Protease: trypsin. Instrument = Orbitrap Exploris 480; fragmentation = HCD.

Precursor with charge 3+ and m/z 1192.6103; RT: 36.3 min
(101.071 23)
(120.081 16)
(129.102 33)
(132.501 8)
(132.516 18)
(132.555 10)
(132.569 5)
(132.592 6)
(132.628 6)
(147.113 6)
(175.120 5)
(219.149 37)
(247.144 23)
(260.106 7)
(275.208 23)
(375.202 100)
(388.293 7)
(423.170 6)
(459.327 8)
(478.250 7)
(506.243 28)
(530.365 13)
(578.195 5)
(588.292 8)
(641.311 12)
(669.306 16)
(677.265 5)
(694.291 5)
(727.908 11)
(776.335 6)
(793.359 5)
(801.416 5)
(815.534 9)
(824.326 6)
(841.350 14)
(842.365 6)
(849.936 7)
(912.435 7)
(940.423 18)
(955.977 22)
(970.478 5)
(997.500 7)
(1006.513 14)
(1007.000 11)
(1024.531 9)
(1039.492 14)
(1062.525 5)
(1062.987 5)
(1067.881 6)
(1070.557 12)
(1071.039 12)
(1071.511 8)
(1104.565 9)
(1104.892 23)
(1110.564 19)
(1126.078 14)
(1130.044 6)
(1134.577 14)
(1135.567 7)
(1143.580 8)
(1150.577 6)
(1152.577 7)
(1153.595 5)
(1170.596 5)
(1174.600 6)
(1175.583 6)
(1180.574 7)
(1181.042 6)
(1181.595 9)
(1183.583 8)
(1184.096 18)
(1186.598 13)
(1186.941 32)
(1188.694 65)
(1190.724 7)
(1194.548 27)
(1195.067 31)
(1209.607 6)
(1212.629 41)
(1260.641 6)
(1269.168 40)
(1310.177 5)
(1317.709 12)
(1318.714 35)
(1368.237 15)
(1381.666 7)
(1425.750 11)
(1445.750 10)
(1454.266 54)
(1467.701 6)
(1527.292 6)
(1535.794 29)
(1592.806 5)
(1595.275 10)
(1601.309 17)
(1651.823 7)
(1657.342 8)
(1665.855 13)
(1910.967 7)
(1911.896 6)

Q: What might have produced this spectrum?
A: FVQMYGDVVLGVQKTPDEDHEPFETAIAAIKK
Confidence in the match: almost certain
Close rivals: n/a

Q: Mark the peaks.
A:
147.11  y1
275.21  y2
388.29  y3
459.33  y4
530.37  y5
815.53  y8
1188.69  y11
727.91  y13++
849.94  y15++
1910.97  y17
955.98  y17++
1006.51  y18++
1070.56  y19++
1134.58  y20++
1212.63  y22++
1269.17  y23++
1318.71  y24++
1368.24  y25++
1425.75  y26++
1454.27  y27++
1535.79  y28++
1601.31  y29++
1067.88  y29+++
1110.56  y30+++
1143.58  y31+++
247.14  b2
375.20  b3
506.24  b4
669.31  b5
841.35  b7
940.42  b8
1039.49  b9
1152.58  b10
1209.61  b11
1665.86  b15
1130.04  b20++
1194.55  b21++
129.10  y1-H2O
997.50  y18-H2O++
1126.08  y20-NH3++
1260.64  y23-NH3++
1310.18  y24-NH3++
1445.75  y27-NH3++
1527.29  y28-NH3++
1592.81  y29-NH3++
824.33  b7-NH3
219.15  a2
478.25  a4
641.31  a5
912.44  a8
1181.60  a11
1186.60  precursor-H2O+++
1186.94  precursor-NH3+++
260.11  int(QM)
423.17  int(QMY)
101.07  imm Q
120.08  imm F